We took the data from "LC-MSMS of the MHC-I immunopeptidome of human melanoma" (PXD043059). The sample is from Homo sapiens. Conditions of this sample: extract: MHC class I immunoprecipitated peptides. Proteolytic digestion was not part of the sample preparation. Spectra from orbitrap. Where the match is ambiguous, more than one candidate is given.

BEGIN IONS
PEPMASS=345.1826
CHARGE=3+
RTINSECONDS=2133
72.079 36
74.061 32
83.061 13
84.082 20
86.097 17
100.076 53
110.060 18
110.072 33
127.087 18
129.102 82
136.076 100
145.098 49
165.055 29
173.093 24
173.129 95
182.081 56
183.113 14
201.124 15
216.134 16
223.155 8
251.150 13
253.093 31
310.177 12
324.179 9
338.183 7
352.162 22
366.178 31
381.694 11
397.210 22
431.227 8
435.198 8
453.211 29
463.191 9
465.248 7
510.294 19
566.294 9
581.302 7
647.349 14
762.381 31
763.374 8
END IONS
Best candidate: ATVDHLSKY (0.99)
PTMs: none
Chemical formula: C46H72N12O15
Mass error: +1.9 ppm
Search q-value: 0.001
Neutral mass: 1032.526 Da
Assignments: y1 = 182.08, y2 = 310.18, y3 = 397.21, y4 = 510.29, y5 = 647.35, y5²⁺ = 324.18, y6 = 762.38, y6²⁺ = 381.69, y7²⁺ = 431.23, b2 = 173.09, a2 = 145.10, int. TV-CO = 173.13, int. TV-H2O = 183.11, int. TV = 201.12, int. SK = 216.13, int. HL-CO = 223.16, int. HL = 251.15, int. DH = 253.09, int. HLS = 338.18, int. VDH = 352.16, int. DHL = 366.18, int. TVDH = 453.21, int. VDHL = 465.25, imm T = 74.06, imm K-NH3 = 84.08, imm L/I = 86.10, imm H = 110.07, imm Y = 136.08